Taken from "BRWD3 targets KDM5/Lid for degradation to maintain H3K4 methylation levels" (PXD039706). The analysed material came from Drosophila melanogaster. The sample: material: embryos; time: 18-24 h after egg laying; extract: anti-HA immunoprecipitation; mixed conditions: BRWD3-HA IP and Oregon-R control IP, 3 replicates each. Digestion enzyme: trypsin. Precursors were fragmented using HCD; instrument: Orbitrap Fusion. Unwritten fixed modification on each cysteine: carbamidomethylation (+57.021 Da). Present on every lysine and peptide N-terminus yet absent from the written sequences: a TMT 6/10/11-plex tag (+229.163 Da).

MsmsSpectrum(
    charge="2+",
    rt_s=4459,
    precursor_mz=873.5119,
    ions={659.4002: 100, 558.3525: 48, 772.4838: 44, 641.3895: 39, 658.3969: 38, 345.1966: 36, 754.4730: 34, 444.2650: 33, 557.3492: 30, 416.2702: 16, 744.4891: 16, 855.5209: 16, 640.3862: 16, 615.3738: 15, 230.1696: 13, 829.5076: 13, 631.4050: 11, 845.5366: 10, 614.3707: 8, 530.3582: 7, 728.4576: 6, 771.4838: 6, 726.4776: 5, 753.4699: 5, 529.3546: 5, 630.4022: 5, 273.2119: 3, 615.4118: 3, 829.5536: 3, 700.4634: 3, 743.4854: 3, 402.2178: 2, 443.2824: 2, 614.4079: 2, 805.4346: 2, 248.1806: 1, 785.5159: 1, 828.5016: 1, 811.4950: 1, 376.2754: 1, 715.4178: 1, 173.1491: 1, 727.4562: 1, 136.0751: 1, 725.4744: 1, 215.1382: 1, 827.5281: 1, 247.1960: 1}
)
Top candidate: GDVLTLLNSNNK
Match probability: 90%
Mods: only the fixed ones
Chemical formula: C70[13C]8H134N18[15N]2O24
Calculated mass: 1745.0089 Da
Precursor error: +0.2 ppm
Source protein: Spectrin alpha chain (alpha-Spec, P13395)
Position in protein: 994-1005
Organism: Drosophila melanogaster
Measured neutral mass: 1745.009 Da
Fragment annotation:
ion	m/z
y1	376.28
y5	805.43
b2	402.22
b4	614.37
b5	715.42
b6	828.50
cleaved tag	230.17